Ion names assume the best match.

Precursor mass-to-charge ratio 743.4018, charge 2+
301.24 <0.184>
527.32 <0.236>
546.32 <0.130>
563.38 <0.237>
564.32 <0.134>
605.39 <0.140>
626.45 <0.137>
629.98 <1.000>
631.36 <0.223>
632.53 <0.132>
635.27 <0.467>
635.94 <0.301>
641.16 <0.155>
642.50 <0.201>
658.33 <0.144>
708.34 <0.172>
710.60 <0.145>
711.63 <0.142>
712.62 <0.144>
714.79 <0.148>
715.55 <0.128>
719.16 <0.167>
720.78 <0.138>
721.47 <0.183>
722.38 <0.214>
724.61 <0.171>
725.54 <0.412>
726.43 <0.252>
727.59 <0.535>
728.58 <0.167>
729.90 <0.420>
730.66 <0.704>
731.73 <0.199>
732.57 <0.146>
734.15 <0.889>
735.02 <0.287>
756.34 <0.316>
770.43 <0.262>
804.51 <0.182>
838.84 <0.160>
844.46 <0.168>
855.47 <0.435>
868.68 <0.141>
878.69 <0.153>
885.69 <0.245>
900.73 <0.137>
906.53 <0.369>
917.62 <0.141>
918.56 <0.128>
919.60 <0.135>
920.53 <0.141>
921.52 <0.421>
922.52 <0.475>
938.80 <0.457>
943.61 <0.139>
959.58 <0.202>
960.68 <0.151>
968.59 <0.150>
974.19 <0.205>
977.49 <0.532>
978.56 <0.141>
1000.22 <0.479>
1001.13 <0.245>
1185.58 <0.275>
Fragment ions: y3 at 301.24, y5 at 527.32, y11^2 at 605.39, b5 at 631.36, p-18^2 at 734.15, y7 at 756.34, b7 at 844.46, y8 at 855.47, b8 at 959.58, b8 iso1 at 960.68, y9 at 968.59, b10 at 1185.58
Candidate peptides:
1. IYQLLVNDPEPGK [0.99]
Chemical formula: C68H108N16O21
Theoretical neutral mass: 1484.7875 Da
Intensity explained: 20%
Bond coverage: 7 of 12
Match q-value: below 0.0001

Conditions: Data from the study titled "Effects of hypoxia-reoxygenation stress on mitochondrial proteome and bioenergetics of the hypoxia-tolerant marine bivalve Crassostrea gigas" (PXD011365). The sample material stems from Magallana gigas. Protease used: trypsin. Fragment m/z values are accurate only to about 0.5.